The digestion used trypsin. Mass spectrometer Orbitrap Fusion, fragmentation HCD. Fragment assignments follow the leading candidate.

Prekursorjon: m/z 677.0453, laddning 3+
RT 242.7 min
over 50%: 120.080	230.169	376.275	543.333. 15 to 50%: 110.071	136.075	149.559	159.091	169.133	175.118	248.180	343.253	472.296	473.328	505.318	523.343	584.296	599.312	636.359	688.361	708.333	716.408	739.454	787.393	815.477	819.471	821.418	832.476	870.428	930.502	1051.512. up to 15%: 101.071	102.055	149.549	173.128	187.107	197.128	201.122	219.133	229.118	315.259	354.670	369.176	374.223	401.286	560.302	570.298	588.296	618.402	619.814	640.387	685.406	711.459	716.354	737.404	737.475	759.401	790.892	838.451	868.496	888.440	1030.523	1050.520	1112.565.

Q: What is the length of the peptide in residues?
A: Its length is 13 residues.

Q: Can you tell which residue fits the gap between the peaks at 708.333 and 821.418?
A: A residue mass of 113.084, that of leucine or isoleucine (L/I), matches the observed gap of 113.085.

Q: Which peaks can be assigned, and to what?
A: y1+ +K(tmt) 376.275, y2+ +F 523.343, y4+ +TL 737.475, b4+ 708.333, b5+ +L 821.418, b7+ +TQ 1050.520, Q immonium 101.071, E immonium 102.055, F immonium 120.080, intact tag 230.169

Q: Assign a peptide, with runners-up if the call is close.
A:
  (tmt)-FC(cam)NGLTQIETLFK(tmt)	high

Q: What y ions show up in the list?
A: y1, y2 and y4.